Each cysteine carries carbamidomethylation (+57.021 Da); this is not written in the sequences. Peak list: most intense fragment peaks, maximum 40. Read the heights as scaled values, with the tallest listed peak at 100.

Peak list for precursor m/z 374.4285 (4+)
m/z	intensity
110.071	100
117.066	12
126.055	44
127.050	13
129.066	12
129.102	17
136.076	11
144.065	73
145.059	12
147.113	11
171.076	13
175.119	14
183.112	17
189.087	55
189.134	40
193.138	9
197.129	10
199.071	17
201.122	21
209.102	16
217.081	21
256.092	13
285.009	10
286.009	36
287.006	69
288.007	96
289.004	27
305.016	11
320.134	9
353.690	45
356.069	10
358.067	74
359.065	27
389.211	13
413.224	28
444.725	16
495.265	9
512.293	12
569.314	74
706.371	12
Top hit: DTGSEVEAHGVSHR[+14.0157] 0.85; or something unlisted 0.15
Modified residues: methylation on R14; Formula: C60H95N21O24; Error: -0.7 ppm; Intensity explained: 45%; Bond coverage: 7 of 13; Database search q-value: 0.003; Protein match: Synemin (Synm, Q70IV5); Protein positions: 1468-1481; Residues the ladder does not order: D1-T2, G3-E7, S12-H13
Explained peaks: 189.13: y1+ +R[+14.0157] | 413.22: y3+ +SH | 512.29: y4+ +V | 569.31: y5+ +G | 706.37: y6+ +H | 353.69: y6++ | 389.21: y7++ +A | 217.08: b2+ +DT | 495.27: y4-NH3+ | 444.73: y8-H2O++ | 199.07: b2-H2O+ | 256.09: b3-H2O+ | 189.09: a2+ | 117.07: internal GS-CO | 127.05: internal GS-H2O | 145.06: internal GS | 209.10: internal AH | 110.07: H immonium

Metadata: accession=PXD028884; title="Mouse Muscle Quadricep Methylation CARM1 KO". Derived from Mus musculus. The study asks how loss of the arginine methyltransferase CARM1 in skeletal muscle changes the protein arginine methylome. Quadriceps muscle from mice with a muscle-specific CARM1 knockout and from controls was digested, and methyl peptides were enriched by high pH strong cation exchange and by immunoaffinity purification for monomethyl, asymmetric dimethyl and symmetric dimethyl arginine. Experimental condition: material: quadriceps muscle; genotype: CARM1 muscle knockout; extract: monomethyl arginine immunoaffinity enrichment. The protease used was trypsin. Data were collected with HCD fragmentation on Q Exactive HF.